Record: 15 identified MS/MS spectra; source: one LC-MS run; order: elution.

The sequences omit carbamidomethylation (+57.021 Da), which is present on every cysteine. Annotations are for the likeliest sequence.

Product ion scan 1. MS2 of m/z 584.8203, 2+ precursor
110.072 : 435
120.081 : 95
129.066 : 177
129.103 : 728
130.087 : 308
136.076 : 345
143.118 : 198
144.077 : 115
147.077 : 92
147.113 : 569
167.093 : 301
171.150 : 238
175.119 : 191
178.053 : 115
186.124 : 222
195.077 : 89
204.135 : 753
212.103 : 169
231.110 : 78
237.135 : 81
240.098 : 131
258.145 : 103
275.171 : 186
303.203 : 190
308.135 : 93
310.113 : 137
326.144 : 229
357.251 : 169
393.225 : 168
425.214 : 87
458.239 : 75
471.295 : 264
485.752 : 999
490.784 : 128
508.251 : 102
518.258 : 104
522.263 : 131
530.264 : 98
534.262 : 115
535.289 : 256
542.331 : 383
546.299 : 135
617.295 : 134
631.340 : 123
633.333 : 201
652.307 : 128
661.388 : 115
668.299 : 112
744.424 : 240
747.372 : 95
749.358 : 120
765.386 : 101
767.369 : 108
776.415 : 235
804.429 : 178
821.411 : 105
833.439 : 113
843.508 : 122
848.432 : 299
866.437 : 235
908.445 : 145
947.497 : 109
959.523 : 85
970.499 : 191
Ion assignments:
imm H	110.07
y1-H2O	129.10
y1-NH3	130.09
y1	147.11
y3-NH3	258.15
y3	275.17
b3-H2O	308.14
b3	326.14
b4	425.21
y10^2	490.78
y6	518.26
y7	631.34
y8	744.42
Candidate: TSHVLLAGDGAK
How sure: very high
Modified residues: none | Calculated mass: 1167.6248 Da | Precursor neutral mass: 1167.626 Da

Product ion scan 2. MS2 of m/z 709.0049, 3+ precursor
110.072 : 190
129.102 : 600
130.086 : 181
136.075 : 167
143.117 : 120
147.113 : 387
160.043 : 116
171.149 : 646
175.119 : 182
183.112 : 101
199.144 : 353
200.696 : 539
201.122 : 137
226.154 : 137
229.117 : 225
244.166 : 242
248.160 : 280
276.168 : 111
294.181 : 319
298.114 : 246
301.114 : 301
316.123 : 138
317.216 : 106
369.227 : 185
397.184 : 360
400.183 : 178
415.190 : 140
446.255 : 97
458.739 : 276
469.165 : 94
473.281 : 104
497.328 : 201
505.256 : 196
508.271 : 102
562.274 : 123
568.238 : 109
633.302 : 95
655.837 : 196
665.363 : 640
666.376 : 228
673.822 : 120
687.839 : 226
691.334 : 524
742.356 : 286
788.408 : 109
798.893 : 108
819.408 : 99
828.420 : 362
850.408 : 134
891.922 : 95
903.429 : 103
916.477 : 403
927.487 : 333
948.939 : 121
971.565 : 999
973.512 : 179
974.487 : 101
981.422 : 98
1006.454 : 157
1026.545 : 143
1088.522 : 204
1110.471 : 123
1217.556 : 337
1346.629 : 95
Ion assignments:
imm H	110.07
y1-H2O	129.10
y1-NH3	130.09
y1	147.11
a2	201.12
b2	229.12
y2	248.16
int NGE	301.11
b4	400.18
y8^2	458.74
int HSED	469.17
y9^2	508.27
y5	562.27
y12^2	673.82
y6	691.33
y13^2	742.36
y14^2	798.89
y7	819.41
y16^2	891.92
y8	916.48
y17^2	948.94
b18-NH3^2	981.42
y18^2	1006.45
b10	1110.47
y12	1346.63
Candidate: LDNGEIHSEDVPKEANETK
How sure: very high
Modified residues: none | Calculated mass: 2123.9971 Da | Precursor neutral mass: 2123.993 Da

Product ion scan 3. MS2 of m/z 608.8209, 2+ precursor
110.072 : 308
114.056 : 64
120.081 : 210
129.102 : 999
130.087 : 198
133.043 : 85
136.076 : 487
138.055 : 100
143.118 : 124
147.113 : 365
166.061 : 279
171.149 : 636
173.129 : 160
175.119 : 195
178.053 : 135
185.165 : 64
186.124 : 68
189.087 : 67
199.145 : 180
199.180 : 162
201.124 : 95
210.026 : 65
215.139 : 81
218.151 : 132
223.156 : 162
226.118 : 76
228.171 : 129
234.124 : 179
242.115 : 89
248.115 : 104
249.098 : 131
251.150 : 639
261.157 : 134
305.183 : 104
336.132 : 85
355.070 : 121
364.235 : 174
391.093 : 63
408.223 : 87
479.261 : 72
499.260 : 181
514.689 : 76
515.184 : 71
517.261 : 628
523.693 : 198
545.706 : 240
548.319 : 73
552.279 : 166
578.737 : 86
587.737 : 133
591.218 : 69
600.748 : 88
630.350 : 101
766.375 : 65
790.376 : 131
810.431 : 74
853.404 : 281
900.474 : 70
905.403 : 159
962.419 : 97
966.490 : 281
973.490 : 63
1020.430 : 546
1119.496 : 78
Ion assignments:
imm H	110.07
imm F	120.08
y1-H2O	129.10
y1-NH3	130.09
y1	147.11
a2	223.16
b2	251.15
y2	261.16
b3	364.24
y3	408.22
y4	479.26
y10^2	552.28
y7	766.38
y8	853.40
y9	966.49
Candidate: IHISASEAFNK
How sure: very high
Modified residues: none | Calculated mass: 1215.6248 Da | Precursor neutral mass: 1215.627 Da
Probably mixed in: VVDDCLPDSAK (2+, m/z 609.79): b2 199.15, y2 218.15, y3 305.18, y5 517.26, y6 630.35, y7 790.38, y8 905.40, y9 1020.43, y10 1119.50

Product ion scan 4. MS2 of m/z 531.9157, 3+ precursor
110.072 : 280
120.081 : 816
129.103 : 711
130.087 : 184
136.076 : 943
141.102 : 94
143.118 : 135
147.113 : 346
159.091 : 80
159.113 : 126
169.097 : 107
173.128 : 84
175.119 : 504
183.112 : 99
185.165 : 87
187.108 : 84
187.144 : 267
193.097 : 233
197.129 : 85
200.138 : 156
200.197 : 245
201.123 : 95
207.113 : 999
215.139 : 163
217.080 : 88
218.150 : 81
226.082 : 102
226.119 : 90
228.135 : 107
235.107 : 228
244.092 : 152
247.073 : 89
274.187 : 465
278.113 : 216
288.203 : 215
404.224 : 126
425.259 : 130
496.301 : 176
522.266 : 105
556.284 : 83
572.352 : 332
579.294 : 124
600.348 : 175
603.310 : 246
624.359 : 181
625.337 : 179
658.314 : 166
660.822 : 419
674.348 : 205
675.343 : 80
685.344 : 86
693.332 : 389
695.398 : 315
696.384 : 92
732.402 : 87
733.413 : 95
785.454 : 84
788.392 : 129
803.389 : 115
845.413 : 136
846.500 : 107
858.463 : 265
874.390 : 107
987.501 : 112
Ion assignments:
imm H	110.07
imm F	120.08
imm Y	136.08
y1	175.12
a2	207.11
b2	235.11
y2	288.20
y3	425.26
y4	496.30
y5	624.36
y6	695.40
y7	858.46
y8	987.50
Candidate: SFENEEYAQAHLR
How sure: very high
Modified residues: none | Calculated mass: 1592.7219 Da | Precursor neutral mass: 1592.725 Da

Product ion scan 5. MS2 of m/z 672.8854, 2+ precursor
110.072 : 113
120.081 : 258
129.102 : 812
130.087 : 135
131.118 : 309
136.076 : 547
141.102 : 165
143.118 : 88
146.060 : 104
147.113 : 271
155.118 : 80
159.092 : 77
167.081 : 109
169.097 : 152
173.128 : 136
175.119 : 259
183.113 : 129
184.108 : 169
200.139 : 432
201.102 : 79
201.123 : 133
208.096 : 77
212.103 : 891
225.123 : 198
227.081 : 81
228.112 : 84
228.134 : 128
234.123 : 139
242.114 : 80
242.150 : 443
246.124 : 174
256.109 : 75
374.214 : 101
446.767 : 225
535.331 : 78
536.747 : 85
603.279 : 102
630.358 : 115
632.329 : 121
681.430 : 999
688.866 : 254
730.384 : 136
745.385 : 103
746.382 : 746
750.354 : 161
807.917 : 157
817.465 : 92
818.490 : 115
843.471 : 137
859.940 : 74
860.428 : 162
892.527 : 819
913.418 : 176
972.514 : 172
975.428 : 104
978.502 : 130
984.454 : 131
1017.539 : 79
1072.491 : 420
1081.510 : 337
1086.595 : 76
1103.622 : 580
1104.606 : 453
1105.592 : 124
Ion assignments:
y1-H2O	129.10
y1-NH3	130.09
y1	147.11
b2-NH3	225.12
b2	242.15
y8^2	446.77
y6	681.43
y8	892.53
y10-NH3	1086.60
y10	1103.62
Candidate: IQPNPNPPNLLK
How sure: high
Modified residues: none | Calculated mass: 1343.7561 Da | Precursor neutral mass: 1343.756 Da

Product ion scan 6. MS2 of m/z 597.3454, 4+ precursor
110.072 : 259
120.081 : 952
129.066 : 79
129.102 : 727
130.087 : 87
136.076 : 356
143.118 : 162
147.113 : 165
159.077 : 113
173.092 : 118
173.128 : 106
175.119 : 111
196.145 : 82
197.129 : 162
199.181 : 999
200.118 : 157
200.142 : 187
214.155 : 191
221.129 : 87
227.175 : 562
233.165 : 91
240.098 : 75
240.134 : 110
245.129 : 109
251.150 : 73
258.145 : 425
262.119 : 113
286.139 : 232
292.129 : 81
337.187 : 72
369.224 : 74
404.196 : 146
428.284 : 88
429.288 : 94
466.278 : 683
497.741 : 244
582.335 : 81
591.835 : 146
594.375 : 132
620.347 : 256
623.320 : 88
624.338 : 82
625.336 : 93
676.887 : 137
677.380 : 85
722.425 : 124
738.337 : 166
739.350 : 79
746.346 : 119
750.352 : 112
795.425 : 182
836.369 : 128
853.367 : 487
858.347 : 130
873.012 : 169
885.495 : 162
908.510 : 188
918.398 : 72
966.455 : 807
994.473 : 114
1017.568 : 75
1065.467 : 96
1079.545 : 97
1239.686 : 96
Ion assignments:
imm Y	136.08
y1	175.12
a2	214.16
int LGS-H2O	240.13
int LGS	258.15
y3	369.22
y4	466.28
y10^2	591.84
y5	594.38
y11^2	620.35
b6-NH3	625.34
y12^2	676.89
y6	722.43
y16^2	873.01
y7	885.50
b10-NH3	1017.57
y11	1239.69
Candidate: QLGSQKPPVVLGPSIYQKPPPR
How sure: high
Modified residues: none | Calculated mass: 2385.3532 Da | Precursor neutral mass: 2385.352 Da

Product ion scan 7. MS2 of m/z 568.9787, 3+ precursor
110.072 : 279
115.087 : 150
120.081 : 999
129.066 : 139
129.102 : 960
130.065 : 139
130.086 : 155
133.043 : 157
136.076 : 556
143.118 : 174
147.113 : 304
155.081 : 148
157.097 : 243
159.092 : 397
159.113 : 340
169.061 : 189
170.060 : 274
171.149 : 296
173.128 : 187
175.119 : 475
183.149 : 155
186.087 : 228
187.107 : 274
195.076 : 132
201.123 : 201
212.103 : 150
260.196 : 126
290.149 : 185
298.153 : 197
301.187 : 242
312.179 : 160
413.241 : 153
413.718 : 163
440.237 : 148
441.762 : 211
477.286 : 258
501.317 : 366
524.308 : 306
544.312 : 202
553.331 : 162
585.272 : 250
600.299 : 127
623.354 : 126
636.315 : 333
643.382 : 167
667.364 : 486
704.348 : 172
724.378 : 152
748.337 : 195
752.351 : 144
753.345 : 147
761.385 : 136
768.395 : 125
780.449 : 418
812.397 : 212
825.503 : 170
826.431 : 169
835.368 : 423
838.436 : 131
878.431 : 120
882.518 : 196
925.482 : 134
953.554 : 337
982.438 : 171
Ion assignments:
imm H	110.07
imm W	159.09
y1	175.12
b2-NH3	298.15
y2	312.18
y3	440.24
y9^2	524.31
y5	667.36
y6	780.45
b7	812.40
b8	925.48
Candidate: WKVEDPGIINLQHR
How sure: very high
Modified residues: none | Calculated mass: 1703.9107 Da | Precursor neutral mass: 1703.914 Da

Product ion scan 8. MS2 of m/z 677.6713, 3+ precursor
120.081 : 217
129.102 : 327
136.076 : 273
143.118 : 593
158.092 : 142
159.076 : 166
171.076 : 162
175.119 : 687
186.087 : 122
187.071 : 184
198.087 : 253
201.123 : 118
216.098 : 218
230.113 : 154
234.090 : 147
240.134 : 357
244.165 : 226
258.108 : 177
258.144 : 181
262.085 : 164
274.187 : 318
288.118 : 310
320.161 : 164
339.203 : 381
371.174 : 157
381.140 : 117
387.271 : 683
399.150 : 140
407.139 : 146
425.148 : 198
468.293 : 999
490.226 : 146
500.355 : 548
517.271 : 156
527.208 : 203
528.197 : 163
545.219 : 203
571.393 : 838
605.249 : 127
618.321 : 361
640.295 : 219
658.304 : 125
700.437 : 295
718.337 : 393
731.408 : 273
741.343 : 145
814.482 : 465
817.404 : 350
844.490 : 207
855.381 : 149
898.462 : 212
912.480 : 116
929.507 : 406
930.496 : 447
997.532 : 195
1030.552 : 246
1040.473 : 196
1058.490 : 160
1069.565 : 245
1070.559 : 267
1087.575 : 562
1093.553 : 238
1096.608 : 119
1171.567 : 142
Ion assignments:
y1-NH3	158.09
int TG	159.08
y1	175.12
int NA	186.09
int GE	187.07
int TN-H2O	198.09
int TN	216.10
a2	230.11
b2	258.11
y2	274.19
int ETG	288.12
y3	387.27
b4-NH3	399.15
y4	500.36
b5-H2O	527.21
b5-NH3	528.20
b5	545.22
y5	571.39
b6-H2O	640.30
b6	658.30
y6	700.44
b7-H2O	741.34
y7	814.48
b8-H2O	855.38
y8-NH3	912.48
y8	929.51
y9	1030.55
y10-H2O	1069.57
y10	1087.58
Candidate: QETGELTNAGTDNEAIIVR
How sure: very high
Modified residues: none | Calculated mass: 2029.9916 Da | Precursor neutral mass: 2029.992 Da

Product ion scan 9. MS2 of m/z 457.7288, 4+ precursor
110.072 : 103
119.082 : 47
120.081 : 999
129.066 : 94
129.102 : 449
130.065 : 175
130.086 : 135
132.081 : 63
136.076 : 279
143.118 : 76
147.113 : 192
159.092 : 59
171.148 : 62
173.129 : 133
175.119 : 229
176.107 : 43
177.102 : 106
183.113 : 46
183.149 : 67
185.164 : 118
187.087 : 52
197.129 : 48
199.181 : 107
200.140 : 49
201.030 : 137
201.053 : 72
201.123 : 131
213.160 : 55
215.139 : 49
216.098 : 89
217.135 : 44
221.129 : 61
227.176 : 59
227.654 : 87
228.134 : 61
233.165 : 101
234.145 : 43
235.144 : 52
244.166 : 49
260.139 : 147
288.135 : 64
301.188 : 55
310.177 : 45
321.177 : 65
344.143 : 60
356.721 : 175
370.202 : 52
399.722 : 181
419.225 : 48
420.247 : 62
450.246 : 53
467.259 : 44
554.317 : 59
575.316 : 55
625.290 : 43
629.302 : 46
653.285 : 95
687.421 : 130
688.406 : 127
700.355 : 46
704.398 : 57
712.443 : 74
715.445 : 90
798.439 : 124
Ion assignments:
imm H	110.07
imm F	120.08
y1	175.12
b2	216.10
y6^2	399.72
y7^2	450.25
y4	554.32
y6	798.44
Candidate: SQSQFGFFTPFNHKR
How sure: high
Modified residues: none | Calculated mass: 1826.8853 Da | Precursor neutral mass: 1826.886 Da

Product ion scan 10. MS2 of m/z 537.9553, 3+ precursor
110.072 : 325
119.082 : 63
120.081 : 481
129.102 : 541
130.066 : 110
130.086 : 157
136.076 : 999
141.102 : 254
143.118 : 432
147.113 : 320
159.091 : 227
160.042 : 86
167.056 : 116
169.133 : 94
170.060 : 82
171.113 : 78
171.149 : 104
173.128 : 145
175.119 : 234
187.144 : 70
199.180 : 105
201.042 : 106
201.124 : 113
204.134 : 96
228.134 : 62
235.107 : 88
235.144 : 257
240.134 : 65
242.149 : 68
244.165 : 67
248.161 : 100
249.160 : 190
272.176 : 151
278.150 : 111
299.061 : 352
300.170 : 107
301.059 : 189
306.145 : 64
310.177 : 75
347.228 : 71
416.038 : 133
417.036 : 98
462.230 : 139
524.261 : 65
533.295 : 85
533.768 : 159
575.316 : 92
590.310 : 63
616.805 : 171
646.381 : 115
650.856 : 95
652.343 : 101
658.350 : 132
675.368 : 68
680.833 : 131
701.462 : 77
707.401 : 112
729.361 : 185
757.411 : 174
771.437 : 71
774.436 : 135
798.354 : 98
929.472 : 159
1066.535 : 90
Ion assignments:
imm H	110.07
imm F	120.08
y1-H2O	129.10
y1-NH3	130.09
imm Y	136.08
y1	147.11
a2	235.14
y2	310.18
y9^2	533.77
y10^2	590.31
y12^2	675.37
y8	929.47
y9	1066.54
Candidate: VYAVLHGSQLSFYK
How sure: high
Modified residues: none | Calculated mass: 1610.8457 Da | Precursor neutral mass: 1610.844 Da

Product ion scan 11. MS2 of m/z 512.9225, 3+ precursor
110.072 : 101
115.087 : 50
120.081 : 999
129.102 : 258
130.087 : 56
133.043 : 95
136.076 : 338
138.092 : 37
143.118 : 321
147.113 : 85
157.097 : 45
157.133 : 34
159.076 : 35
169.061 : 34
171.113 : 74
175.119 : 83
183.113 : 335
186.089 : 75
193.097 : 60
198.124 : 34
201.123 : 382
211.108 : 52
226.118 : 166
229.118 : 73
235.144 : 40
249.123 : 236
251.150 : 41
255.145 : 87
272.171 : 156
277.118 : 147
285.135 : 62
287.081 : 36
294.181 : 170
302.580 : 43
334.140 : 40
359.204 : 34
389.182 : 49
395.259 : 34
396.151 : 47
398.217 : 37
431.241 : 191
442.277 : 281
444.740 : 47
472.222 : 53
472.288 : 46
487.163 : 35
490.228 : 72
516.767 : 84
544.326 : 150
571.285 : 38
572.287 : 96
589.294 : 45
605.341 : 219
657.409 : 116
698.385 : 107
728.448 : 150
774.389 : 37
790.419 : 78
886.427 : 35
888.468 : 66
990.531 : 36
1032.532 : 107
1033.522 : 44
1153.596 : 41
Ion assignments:
imm H	110.07
imm F	120.08
y1-H2O	129.10
y1-NH3	130.09
imm C(cam)	133.04
y1	147.11
a2	201.12
b2-H2O	211.11
b2	229.12
int FE-CO	249.12
int LH	251.15
int FE	277.12
int HF	285.14
y2	294.18
int FEG	334.14
int LHF	398.22
y3	431.24
y7^2	444.74
y9^2	516.77
y4	544.33
y10-H2O^2	572.29
y5	657.41
y6	728.45
y7	888.47
y9	1032.53
Candidate: EVFEGSCALLHFK
How sure: very high
Modified residues: only the fixed ones | Calculated mass: 1535.7443 Da | Precursor neutral mass: 1535.746 Da
Probably mixed in: GVPQYTVGQYGIPR (3+, m/z 512.27): b2 157.10, y1 175.12, y2 272.17, y4 442.28, y5 605.34, y7 790.42, y9 990.53, y10 1153.60

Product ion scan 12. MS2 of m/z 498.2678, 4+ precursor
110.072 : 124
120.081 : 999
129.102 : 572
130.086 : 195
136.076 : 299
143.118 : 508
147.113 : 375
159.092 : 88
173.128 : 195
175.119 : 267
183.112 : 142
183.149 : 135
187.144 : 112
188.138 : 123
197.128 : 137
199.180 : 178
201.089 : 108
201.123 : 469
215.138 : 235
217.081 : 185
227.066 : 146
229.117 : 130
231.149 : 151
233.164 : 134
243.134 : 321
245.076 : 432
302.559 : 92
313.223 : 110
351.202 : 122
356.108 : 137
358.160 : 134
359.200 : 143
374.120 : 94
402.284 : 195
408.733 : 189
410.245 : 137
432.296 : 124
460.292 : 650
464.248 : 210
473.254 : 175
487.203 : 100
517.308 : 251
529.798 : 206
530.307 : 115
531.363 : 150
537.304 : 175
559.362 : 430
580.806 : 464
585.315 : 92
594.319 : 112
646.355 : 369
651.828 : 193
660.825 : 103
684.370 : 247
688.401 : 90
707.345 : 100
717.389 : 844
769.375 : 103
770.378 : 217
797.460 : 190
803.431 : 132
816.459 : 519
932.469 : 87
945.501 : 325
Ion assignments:
imm F	120.08
y1-H2O	129.10
y1-NH3	130.09
y1	147.11
int AE	201.09
int VE-CO	201.12
int EL-CO	215.14
int ED-CO	217.08
int ED-H2O	227.07
int VE	229.12
int EL	243.13
int ED	245.08
b3	313.22
int EDE-H2O	356.11
int DEL	358.16
y6^2	359.20
int EDE	374.12
y3	402.28
y7^2	408.73
a4	432.30
b4	460.29
y8-H2O^2	464.25
y8^2	473.25
int EDEL	487.20
y4	517.31
y9^2	529.80
a5	531.36
b5	559.36
y10-H2O^2	585.32
y10^2	594.32
y5	646.36
y11^2	651.83
b6	688.40
y12-H2O^2	707.35
y6	717.39
b7	803.43
y7	816.46
b8	932.47
y8	945.50
Candidate: KLAFVEDELEVAEDRVK
How sure: very high
Modified residues: none | Calculated mass: 1989.0419 Da | Precursor neutral mass: 1989.042 Da

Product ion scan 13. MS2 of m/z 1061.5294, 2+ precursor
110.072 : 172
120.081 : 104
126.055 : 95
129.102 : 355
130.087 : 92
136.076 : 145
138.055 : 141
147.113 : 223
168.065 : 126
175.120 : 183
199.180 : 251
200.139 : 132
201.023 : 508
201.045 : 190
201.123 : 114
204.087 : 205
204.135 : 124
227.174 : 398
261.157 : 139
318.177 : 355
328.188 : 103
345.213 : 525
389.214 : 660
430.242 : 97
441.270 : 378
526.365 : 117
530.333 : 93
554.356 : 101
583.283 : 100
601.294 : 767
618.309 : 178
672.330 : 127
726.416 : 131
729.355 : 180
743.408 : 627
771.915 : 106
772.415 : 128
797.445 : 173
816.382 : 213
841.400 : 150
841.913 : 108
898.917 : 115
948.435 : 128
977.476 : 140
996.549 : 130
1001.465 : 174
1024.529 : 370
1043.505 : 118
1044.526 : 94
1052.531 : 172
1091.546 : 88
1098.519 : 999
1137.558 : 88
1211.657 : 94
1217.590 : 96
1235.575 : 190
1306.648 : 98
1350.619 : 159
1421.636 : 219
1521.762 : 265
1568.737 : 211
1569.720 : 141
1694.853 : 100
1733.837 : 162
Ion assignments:
imm H	110.07
imm F	120.08
y1-H2O	129.10
y1-NH3	130.09
y1	147.11
a2	199.18
y2	204.14
b2	227.17
y3	261.16
y4	318.18
int LVD	328.19
y5	389.21
b4	441.27
b5	554.36
y7-H2O	583.28
y7	601.29
y8	672.33
y9	729.36
y10	816.38
y18^2	841.40
y19^2	898.92
y20^2	948.44
y12	1001.47
parent-H2O^2	1052.53
y13	1098.52
y14	1235.58
y15	1350.62
y16	1421.64
b15	1521.76
b17	1733.84
Candidate: LLVDIFADHPGQSGAPDAGGGK
How sure: very high
Modified residues: none | Calculated mass: 2121.0491 Da | Precursor neutral mass: 2121.044 Da

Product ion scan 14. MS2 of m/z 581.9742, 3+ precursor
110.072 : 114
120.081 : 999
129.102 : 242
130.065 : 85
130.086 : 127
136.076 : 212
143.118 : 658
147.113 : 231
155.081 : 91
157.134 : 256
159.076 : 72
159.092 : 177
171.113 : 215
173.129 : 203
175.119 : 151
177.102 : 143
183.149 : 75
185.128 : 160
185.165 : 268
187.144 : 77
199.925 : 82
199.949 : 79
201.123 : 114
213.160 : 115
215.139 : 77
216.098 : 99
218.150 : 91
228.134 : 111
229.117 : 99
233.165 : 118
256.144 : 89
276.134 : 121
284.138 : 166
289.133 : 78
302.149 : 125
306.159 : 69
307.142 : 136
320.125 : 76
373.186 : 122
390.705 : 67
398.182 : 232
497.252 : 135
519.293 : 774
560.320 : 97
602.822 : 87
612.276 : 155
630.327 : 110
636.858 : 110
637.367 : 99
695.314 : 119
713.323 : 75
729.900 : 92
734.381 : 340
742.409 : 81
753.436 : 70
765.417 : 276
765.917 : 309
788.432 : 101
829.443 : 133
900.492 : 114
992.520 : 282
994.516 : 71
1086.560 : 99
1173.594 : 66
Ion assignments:
imm F	120.08
y1-H2O	129.10
y1-NH3	130.09
y1	147.11
a2	157.13
imm W	159.09
b2	185.13
y2-NH3	201.12
y2	218.15
int GFA	276.13
int PGF	302.15
int PGFA	373.19
int PWN	398.18
int PWNV	497.25
y5	519.29
int PWNVD	612.28
y6-NH3	630.33
int PWNVDT	713.32
y7	734.38
b9-H2O	992.52
Candidate: LAPWNVDTISQPGFAK
How sure: high
Modified residues: none | Calculated mass: 1742.8992 Da | Precursor neutral mass: 1742.901 Da

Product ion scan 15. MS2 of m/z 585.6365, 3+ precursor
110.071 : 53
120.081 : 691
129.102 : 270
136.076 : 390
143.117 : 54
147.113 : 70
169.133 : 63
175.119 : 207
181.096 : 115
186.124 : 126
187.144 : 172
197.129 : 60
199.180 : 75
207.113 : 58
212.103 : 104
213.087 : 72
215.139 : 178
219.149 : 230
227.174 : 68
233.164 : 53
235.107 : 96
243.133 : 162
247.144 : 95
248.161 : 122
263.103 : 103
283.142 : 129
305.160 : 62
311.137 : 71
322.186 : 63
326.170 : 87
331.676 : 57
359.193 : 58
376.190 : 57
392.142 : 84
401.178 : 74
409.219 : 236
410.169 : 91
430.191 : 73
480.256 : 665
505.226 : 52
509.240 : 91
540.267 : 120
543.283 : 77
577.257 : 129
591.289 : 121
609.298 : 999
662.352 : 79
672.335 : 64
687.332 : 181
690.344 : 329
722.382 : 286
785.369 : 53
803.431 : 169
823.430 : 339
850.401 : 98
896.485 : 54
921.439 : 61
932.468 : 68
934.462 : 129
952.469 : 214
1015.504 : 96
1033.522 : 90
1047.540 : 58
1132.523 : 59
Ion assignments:
imm F	120.08
y1	175.12
b2	186.12
int TL-CO	187.14
int TL-H2O	197.13
int IL-CO	199.18
int SF-CO	207.11
int TL	215.14
int IL	227.17
int SF	235.11
int LE	243.13
int DF	263.10
y2-NH3	305.16
y2	322.19
int EDF	392.14
y3	409.22
b4	430.19
y4	480.26
int EDFI	505.23
b5	577.26
y5-H2O	591.29
y5	609.30
a6	662.35
b6-H2O	672.34
b6	690.34
y6	722.38
b7	803.43
y7	823.43
b8	932.47
y8-H2O	934.46
y8	952.47
b9-H2O	1015.50
b9	1033.52
y9-H2O	1047.54
Candidate: GKEDFILETLEASFR
How sure: very high
Modified residues: none | Calculated mass: 1753.8887 Da | Precursor neutral mass: 1753.888 Da
Probably mixed in: VFFDIPNAYFYETK (3+, m/z 585.29): y1 147.11, b2 247.14, y2 248.16, b4 509.24, y4 540.27, y5 687.33, y6 850.40, y7 921.44, y9 1132.52

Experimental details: Biological source: Tenebrio molitor. Conditions of this sample: material: ovary; time: 1 days post-eclosion. The sample was digested using trypsin. Precursors were fragmented using HCD; instrument: Q Exactive HF.